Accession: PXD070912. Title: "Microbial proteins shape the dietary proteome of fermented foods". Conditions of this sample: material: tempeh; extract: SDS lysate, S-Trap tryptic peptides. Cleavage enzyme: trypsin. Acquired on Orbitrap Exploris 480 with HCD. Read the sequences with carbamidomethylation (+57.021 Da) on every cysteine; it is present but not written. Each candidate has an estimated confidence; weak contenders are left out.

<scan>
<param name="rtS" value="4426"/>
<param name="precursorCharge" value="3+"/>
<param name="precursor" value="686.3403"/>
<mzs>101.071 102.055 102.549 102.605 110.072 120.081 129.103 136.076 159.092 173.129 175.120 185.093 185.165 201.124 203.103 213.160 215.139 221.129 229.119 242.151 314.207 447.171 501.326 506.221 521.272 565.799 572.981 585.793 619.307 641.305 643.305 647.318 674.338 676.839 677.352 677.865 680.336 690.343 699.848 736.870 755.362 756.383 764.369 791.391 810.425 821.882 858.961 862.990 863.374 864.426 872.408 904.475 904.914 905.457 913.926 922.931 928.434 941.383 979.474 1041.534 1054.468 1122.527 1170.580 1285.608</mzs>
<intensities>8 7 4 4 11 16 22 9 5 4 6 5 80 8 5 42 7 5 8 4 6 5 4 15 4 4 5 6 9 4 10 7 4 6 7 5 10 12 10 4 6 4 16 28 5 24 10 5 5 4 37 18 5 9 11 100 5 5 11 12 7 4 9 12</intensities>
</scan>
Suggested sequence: VLTTDEIDEHLTAISERD, secure
Precursor error: +1.5 ppm
Share of listed intensity explained: 73%
Precursor neutral mass: 2055.999 Da
Interpreted peaks: 102.055 imm. E, 110.072 imm. H, 173.129 int. IS-CO, 185.093 int. TT-H2O, 185.165 a2, 201.124 int. IS, 203.103 int. TT, 213.160 b2, 215.139 int. LT, 229.119 int. ID, 314.207 b3, 447.171 int. TTDE, 506.221 y4, 521.272 y9++, 585.793 y10++, 619.307 y5, 643.305 y11++, 680.336 prec-H2O+++, 690.343 y6, 699.848 y12++, 755.362 y13-H2O++, 764.369 y13++, 791.391 y7, 821.882 y14++, 872.408 y15++, 904.475 y8, 913.926 y16-H2O++, 922.931 y16++, 979.474 y17++, 1041.534 y9, 1170.580 y10, 1285.608 y11